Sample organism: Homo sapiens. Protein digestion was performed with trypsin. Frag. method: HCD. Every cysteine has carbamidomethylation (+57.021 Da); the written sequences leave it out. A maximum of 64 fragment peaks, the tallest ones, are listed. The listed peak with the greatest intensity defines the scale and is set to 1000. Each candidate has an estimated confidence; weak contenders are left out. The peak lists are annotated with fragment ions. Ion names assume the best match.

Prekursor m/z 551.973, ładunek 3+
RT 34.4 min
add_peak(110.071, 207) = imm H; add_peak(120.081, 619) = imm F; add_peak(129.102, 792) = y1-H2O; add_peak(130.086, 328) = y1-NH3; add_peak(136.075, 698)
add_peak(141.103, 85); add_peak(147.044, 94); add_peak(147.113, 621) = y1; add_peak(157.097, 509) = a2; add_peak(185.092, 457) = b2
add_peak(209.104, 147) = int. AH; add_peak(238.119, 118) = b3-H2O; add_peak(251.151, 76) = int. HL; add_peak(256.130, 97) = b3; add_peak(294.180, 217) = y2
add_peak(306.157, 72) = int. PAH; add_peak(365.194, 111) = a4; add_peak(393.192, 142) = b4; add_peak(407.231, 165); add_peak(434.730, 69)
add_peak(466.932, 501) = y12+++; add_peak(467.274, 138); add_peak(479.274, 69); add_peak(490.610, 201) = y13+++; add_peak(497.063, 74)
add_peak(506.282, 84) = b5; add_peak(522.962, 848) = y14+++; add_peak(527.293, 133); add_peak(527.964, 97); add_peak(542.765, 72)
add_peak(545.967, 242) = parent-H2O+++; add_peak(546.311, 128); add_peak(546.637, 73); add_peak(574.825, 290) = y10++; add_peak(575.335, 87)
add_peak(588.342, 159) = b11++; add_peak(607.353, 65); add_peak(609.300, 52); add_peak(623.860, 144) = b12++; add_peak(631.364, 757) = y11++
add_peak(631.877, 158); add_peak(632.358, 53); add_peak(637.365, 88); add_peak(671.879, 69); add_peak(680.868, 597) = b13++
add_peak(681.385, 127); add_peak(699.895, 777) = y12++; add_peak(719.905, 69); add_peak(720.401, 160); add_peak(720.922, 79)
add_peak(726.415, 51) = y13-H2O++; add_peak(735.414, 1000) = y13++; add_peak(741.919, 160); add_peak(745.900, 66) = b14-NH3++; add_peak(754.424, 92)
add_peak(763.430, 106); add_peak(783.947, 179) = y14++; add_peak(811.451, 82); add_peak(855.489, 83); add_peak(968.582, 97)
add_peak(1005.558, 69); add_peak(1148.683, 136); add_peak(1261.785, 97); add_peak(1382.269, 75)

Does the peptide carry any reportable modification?
The answer is no.

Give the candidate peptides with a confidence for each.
{"SPAHLSLIREAANFK": "secure, 99%"}